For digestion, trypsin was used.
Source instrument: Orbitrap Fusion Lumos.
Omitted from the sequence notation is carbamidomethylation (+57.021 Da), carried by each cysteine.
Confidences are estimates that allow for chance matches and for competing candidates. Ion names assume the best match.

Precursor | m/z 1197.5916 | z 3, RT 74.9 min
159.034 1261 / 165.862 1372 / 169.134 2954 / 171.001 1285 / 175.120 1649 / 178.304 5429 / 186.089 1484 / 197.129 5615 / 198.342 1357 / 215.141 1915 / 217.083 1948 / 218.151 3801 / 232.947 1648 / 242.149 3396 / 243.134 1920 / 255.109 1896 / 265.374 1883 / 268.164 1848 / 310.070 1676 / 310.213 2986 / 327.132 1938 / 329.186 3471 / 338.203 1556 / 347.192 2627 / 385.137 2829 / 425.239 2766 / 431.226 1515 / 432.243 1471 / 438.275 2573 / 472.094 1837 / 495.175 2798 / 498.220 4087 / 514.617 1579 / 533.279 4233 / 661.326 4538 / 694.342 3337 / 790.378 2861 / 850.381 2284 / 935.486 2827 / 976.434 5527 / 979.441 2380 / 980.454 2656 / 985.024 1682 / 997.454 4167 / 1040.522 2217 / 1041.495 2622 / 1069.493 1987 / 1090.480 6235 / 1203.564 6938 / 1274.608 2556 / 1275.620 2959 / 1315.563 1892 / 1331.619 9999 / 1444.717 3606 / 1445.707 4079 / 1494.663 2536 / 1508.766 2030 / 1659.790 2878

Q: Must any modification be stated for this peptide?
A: No modifications to list.

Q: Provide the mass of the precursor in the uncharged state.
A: 3589.753 Da; that is (m/z − 1.00728) times 3.

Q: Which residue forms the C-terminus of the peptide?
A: It is lysine (K).

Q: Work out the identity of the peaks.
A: 218.151 [y2 +AK]; 347.192 [y3 +E]; 533.279 [y4 +W]; 661.326 [y5 +Q]; 790.378 [y6 +E]; 976.434 [y8 +GE]; 1090.480 [y9 +N]; 1203.564 [y10 +L]; 1274.608 [y11 +A]; 1331.619 [y12 +G]; 1444.717 [y13 +L]; 1659.790 [y16 +GSA]; 243.134 [b2 +EL]; 850.381 [b7]; 997.454 [b8 +F]; 1494.663 [b13]; 329.186 [y3-18]; 1040.522 [y20-17(2+)]; 338.203 [b3-18]; 425.239 [b4-18]; 979.441 [b8-18]; 215.141 [a2]; 169.134 [internal PV-28]; 186.089 [internal QG]; 197.129 [internal PV]; 217.083 [internal SE]; 242.149 [internal IQ]; 310.213 [internal LPV]; 385.137 [internal PGDD]; 495.175 [internal SEYD]; 498.220 [internal PGDDL]; 1275.620 [y11 isotope]

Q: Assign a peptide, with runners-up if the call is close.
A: ELLSEYDFPGDDLPVIQGSALGALNGEEQWEAK - 90%

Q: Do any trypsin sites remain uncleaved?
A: None.

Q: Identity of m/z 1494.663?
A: m/z: 1494.663 | Ion: b13 | Description: the first 13 residues (ELLSEYDFPGDDL), charge 1+